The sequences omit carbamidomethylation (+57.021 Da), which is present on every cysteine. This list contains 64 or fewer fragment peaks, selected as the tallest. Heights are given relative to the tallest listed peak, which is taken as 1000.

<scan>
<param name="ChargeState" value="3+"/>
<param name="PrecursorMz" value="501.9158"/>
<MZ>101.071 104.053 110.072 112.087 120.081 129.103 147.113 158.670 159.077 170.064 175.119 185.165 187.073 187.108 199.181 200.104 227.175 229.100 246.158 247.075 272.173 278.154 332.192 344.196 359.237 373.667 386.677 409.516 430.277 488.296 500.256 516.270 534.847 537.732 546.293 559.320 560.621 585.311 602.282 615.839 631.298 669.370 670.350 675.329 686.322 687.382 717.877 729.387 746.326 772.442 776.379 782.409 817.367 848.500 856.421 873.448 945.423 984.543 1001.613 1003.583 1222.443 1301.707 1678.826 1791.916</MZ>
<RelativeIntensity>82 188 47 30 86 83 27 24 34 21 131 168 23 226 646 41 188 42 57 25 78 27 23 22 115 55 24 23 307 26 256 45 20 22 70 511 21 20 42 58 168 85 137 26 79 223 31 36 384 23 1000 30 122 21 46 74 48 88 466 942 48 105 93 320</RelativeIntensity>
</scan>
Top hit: GRNTAMDAQEALAR
Confidence in the match: 99%
Mods: none
Elemental formula: C59H102N22O22S
Backbone bonds with an ion: 9 of 13
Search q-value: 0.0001
Protein's organism: Homo sapiens
Order not shown by the fragments: G1-A5
Peaks accounted for:
101.071  imm. Q
104.053  imm. M
112.087  imm. R-NH3
175.119  y1
246.158  y2
344.196  y6++
359.237  y3
373.667  b7++
430.277  y4
500.256  b5
537.732  b10++
559.320  y5
631.298  b6
669.370  y6-H2O
670.350  y6-NH3
687.382  y6
746.326  b7
817.367  b8
856.421  y8-NH3
873.448  y8
945.423  b9

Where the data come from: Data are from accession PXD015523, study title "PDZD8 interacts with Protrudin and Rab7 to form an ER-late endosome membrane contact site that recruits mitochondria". The sample material stems from Homo sapiens. Sample details: strain: HCT116; material: cells; treatment: DSP crosslinking; extract: immunoprecipitation, on-bead tryptic digest. Proteins were cut into peptides with trypsin. The spectra were recorded on Q Exactive Plus. Fragments with a clear isotope pattern were recalculated as singly charged ions.